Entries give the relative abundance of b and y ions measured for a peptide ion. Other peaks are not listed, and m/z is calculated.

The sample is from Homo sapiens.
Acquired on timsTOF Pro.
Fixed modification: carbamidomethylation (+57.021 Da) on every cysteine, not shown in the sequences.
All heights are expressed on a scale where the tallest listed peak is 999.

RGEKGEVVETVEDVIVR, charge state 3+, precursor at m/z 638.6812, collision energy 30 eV
(274.187, 180) <y2>
(343.172, 329) <b3>
(365.708, 406) <y6^2>
(378.704, 220) <b7^2>
(387.271, 211) <y3>
(415.243, 543) <y7^2>
(428.238, 469) <b8^2>
(471.267, 310) <b4>
(486.340, 521) <y4>
(492.759, 890) <b9^2>
(528.289, 270) <b5>
(530.288, 276) <y9^2>
(543.283, 701) <b10^2>
(579.822, 199) <y10^2>
(592.817, 388) <b11^2>
(601.367, 723) <y5>
(629.356, 223) <y11^2>
(657.331, 543) <b6>
(657.338, 279) <b12^2>
(714.852, 372) <b13^2>
(730.409, 999) <y6>
(756.400, 413) <b7>
(764.386, 323) <b14^2>
(786.436, 127) <y14^2>
(820.928, 245) <b15^2>
(829.478, 875) <y7>
(855.468, 350) <b8>
(870.462, 177) <b16^2>
(930.525, 850) <y8>
(984.511, 34) <b9>
(1059.568, 425) <y9>
(1085.559, 335) <b10>
(1158.636, 379) <y10>
(1313.670, 118) <b12>

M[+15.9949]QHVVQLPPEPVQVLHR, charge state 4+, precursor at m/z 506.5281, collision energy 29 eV
(312.178, 536) <y2>
(413.160, 455) <b3>
(425.262, 661) <y3>
(512.229, 463) <b4>
(524.330, 338) <y4>
(586.333, 984) <y10^2>
(611.297, 580) <b5>
(652.389, 507) <y5>
(739.356, 279) <b6>
(751.457, 463) <y6>
(848.510, 999) <y7>
(852.440, 176) <b7>
(977.553, 316) <y8>
(1074.605, 228) <y9>

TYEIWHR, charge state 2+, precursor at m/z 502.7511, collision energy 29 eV
(265.118, 413) <b2>
(312.178, 273) <y2>
(498.257, 999) <y3>
(611.341, 368) <y4>
(693.324, 240) <b5>
(740.384, 887) <y5>
(903.447, 675) <y6>

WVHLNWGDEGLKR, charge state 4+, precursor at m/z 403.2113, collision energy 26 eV
(303.214, 999) <y2>
(416.298, 637) <y3>
(423.214, 760) <b3>
(473.319, 769) <y4>
(602.362, 628) <y5>
(717.389, 460) <y6>
(774.410, 389) <y7>

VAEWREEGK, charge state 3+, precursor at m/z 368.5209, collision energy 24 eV
(402.704, 796) <y6^2>
(462.219, 847) <y4>
(467.225, 372) <y7^2>
(502.743, 999) <y8^2>
(618.321, 330) <y5>
(804.400, 576) <y6>
(933.442, 212) <y7>

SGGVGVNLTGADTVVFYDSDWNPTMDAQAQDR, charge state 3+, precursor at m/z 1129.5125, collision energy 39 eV
(290.146, 811) <y2>
(418.204, 574) <y3>
(457.241, 564) <b6>
(489.242, 237) <y4>
(566.756, 672) <y10^2>
(571.283, 445) <b7>
(617.300, 534) <y5>
(688.337, 920) <y6>
(785.415, 999) <b9>
(803.364, 455) <y7>
(913.474, 435) <b11>
(934.405, 188) <y8>
(956.892, 989) <y16^2>
(1035.452, 267) <y9>
(1079.960, 722) <y18^2>
(1129.548, 534) <b13>
(1132.505, 435) <y10>
(1228.617, 465) <b14>
(1301.561, 524) <y23^2>
(1327.685, 416) <b15>
(1474.754, 445) <b16>

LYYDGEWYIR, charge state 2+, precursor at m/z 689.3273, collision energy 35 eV
(277.155, 204) <b2>
(288.203, 269) <y2>
(451.266, 736) <y3>
(555.245, 301) <b4>
(637.346, 301) <y4>
(741.309, 462) <b6>
(766.388, 252) <y5>
(823.410, 752) <y6>
(938.437, 999) <y7>
(1101.500, 886) <y8>
(1264.563, 247) <y9>

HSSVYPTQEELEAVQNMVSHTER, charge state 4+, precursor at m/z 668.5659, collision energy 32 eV
(225.098, 489) <b2>
(304.162, 301) <y2>
(405.209, 326) <y3>
(411.199, 836) <b4>
(450.714, 514) <b8^2>
(515.235, 364) <b9^2>
(542.268, 293) <y4>
(551.259, 372) <y9^2>
(574.262, 999) <b5>
(600.793, 372) <y10^2>
(629.300, 289) <y5>
(636.299, 159) <b11^2>
(671.315, 188) <b6>
(728.369, 410) <y6>
(757.375, 585) <y13^2>
(772.362, 159) <b7>
(821.896, 397) <y14^2>
(859.409, 38) <y7>
(886.418, 472) <y15^2>
(900.421, 255) <b8>
(950.447, 322) <y16^2>
(973.452, 171) <y8>
(1029.464, 213) <b9>
(1101.511, 92) <y9>
(1184.547, 389) <b21^2>
(1200.579, 280) <y10>

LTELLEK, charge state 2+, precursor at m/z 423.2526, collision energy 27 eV
(215.139, 301) <b2>
(276.155, 104) <y2>
(344.182, 89) <b3>
(389.239, 19) <y3>
(457.266, 174) <b4>
(502.324, 682) <y4>
(631.366, 999) <y5>

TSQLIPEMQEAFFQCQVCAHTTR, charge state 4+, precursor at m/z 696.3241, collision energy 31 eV
(317.146, 440) <b3>
(373.174, 574) <y6^2>
(377.214, 661) <y3>
(430.230, 566) <b4>
(514.273, 999) <y4>
(543.314, 503) <b5>
(566.753, 763) <y9^2>
(585.310, 456) <y5>
(630.782, 629) <y10^2>
(704.316, 991) <y11^2>
(745.341, 700) <y6>
(769.409, 307) <b7>
(777.851, 716) <y12^2>
(813.369, 834) <y13^2>
(844.409, 393) <y7>
(877.891, 661) <y14^2>
(941.920, 637) <y15^2>
(972.468, 543) <y8>
(1132.499, 519) <y9>
(1260.557, 417) <y10>

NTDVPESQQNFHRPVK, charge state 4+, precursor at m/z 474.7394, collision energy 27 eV
(216.098, 634) <b2>
(318.701, 999) <y5^2>
(331.125, 538) <b3>
(343.234, 613) <y3>
(392.235, 641) <y6^2>
(430.193, 668) <b4>
(449.256, 751) <y7^2>
(499.335, 565) <y4>
(513.286, 992) <y8^2>
(527.246, 448) <b5>
(577.315, 517) <y9^2>
(620.831, 358) <y10^2>
(636.394, 420) <y5>
(685.352, 510) <y11^2>
(733.879, 985) <y12^2>
(777.358, 482) <b13^2>
(783.462, 145) <y6>
(897.505, 517) <y7>
(1025.564, 296) <y8>
(1240.655, 262) <y10>